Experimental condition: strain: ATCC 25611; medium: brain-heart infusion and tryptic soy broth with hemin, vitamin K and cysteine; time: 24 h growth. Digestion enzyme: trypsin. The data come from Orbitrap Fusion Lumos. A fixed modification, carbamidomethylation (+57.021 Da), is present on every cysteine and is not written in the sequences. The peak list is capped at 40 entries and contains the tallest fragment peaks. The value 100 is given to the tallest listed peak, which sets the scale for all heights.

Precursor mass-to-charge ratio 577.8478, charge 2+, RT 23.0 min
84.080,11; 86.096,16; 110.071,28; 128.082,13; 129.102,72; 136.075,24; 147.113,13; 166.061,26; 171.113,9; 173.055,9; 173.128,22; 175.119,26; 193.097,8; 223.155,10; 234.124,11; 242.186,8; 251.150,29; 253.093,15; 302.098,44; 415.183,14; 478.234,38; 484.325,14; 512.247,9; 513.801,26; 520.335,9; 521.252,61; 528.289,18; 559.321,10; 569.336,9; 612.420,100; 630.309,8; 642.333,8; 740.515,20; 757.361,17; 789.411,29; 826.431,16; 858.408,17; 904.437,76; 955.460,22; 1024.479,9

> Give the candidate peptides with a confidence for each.
N(deam)GELKPVIRK
P(correct): 99%
Could also be: none close

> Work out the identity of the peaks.
84.080: immonium K-NH3
86.096: immonium L/I
129.102: y1-H2O
147.113: y1
173.055: b2
302.098: b3
415.183: b4
520.335: y9++
569.336: precursor-NH3++
612.420: y5
740.515: y6

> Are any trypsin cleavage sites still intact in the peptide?
Missed cleavage count: 1; located after R9.

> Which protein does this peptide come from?
Pyrophosphate--fructose 6-phosphate 1-phosphotransferase (pfp, A0A2M8TLD3), residues 484 to 493.

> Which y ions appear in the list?
y1, y5, y6 and y9.